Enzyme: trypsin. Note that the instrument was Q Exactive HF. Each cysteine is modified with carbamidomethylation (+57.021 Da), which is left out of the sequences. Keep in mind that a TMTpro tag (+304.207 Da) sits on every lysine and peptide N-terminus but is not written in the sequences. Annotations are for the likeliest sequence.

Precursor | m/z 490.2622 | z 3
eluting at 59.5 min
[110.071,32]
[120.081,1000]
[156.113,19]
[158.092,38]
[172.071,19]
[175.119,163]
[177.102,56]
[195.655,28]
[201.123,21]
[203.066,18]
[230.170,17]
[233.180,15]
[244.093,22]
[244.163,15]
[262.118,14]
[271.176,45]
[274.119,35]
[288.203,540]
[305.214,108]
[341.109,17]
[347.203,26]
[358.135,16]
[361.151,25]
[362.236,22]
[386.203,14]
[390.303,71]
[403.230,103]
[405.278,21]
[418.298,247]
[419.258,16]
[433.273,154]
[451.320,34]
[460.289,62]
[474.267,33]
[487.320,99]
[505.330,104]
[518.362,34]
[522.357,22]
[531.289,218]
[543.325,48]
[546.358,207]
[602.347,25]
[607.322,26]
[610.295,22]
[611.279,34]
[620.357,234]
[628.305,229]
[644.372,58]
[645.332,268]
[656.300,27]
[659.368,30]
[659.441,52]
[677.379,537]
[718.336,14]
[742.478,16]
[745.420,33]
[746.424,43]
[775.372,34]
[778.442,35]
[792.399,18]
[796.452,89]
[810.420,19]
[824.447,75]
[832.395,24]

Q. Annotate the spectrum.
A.
- 175.119: y1
- 288.203: y2
- 403.230: y3
- 474.267: y4
- 531.289: y5
- 645.332: y6
- 792.399: y7
- 418.298: b1
- 505.330: b2
- 620.357: b3
- 677.379: b4
- 824.447: b5
- 158.092: y1-NH3
- 271.176: y2-NH3
- 386.203: y3-NH3
- 628.305: y6-NH3
- 775.372: y7-NH3
- 832.395: y8-NH3
- 487.320: b2-H2O
- 602.347: b3-H2O
- 659.368: b4-H2O
- 390.303: a1
- 796.452: a5
- 172.071: internal NG
- 203.066: internal SD
- 244.093: internal GAD
- 262.118: internal FN
- 358.135: internal NGAD
- 120.081: imm. F
- 305.214: whole tag

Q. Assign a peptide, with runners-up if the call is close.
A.
#1 LSDGFNGADLR (confidence 99%)
Likely interfering peptide: GAILTTM[Oxidation]LATR [z=3] - y3 347.203, b2 433.273, y4 460.289, b3 546.358, y5 607.322, b4 659.441